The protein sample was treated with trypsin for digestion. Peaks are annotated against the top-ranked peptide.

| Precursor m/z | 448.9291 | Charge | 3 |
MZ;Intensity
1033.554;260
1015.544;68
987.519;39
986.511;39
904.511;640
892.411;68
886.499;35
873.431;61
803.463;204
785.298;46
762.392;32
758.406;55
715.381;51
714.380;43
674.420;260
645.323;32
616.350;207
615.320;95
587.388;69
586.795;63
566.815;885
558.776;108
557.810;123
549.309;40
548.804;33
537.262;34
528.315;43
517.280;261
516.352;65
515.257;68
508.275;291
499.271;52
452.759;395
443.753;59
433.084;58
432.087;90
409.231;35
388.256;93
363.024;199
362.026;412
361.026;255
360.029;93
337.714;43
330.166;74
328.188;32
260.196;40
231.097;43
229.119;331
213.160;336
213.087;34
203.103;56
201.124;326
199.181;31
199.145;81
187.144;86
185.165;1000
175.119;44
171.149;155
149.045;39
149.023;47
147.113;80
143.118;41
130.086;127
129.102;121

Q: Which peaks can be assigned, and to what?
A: {"a2": 185.17, "y11^2": 566.82, "y9": 904.51, "y9^2": 452.76, "b2": 213.16, "internal VE": 229.12, "internal VE-CO": 201.12, "y10-H2O^2": 508.28, "y10^2": 517.28, "y7": 674.42, "y10": 1033.55, "y12^2": 616.35, "y8": 803.46, "internal VV-CO": 171.15, "y1-NH3": 130.09, "y11-H2O^2": 557.81, "y1-H2O": 129.10, "y4": 388.26, "internal VV": 199.15, "y1": 147.11, "internal VET": 330.17, "y6": 587.39, "y10-H2O": 1015.54, "y5": 516.35, "y9-H2O^2": 443.75, "internal ET-CO": 203.10, "y7^2": 337.71, "internal ET": 231.10, "y2": 260.20, "y9-H2O": 886.50, "internal ET-H2O": 213.09, "internal VVE": 328.19}

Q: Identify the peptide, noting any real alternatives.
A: IVVETESAKGAIK
Estimated probability: 95%

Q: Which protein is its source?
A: Nucleoid-associated protein cbdbA562 (cbdbA562, A0A916KM14), residues 24 to 36.

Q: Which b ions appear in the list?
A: b2.